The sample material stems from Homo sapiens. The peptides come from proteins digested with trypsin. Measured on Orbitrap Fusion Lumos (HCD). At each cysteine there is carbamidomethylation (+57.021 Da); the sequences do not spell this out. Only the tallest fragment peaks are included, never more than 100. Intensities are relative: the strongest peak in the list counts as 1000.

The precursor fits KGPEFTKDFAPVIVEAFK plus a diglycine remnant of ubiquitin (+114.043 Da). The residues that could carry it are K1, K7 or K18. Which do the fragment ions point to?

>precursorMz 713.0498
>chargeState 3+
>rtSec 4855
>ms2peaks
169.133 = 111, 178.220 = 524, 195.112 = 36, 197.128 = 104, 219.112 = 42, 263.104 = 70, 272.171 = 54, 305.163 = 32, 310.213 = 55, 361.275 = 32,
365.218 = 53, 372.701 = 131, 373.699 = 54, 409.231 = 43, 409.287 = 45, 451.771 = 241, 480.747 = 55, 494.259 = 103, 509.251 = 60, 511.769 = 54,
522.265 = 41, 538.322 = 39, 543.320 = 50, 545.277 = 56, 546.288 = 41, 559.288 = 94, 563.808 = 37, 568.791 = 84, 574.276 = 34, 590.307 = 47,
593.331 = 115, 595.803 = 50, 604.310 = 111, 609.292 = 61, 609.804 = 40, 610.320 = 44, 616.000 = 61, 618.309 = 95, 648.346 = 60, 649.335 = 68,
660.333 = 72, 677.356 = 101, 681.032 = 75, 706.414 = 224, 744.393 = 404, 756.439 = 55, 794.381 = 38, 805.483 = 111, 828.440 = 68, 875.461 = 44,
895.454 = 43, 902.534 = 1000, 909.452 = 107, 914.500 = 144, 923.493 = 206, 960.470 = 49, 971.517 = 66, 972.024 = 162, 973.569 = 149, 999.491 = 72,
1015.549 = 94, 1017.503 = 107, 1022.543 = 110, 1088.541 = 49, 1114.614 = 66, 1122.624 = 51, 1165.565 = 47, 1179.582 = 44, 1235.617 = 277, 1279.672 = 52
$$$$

K7 bears the modification, and the peptide is KGPEFTK[+114.0429]DFAPVIVEAFK. Judged by b5 at 559.288 and b6 at 660.333, the fit is to K7 and not to K1. K7 fits y8++ at 451.771, y8 at 902.534 and b10 at 1235.617; the alternative, K18, fails to.

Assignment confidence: firm, 98%
Interpreted peaks: 902.534 y8, 1235.617 b10, 451.771 y8++, 706.414 y6, 973.569 y9, 593.331 y5, 169.133 PV-CO internal, 805.483 y7, 1017.503 b8, 197.128 PV internal, 494.259 y4, 618.309 b10++, 559.288 b5, 660.333 b6, 999.491 b8-H2O, 263.104 DF internal, 609.292 b10-H2O++, 509.251 b8++, 310.213 PVI internal, 365.218 y3, 219.112 FA internal, 609.804 b10-NH3++, 538.322 PVIVE internal, 574.276 b9-NH3++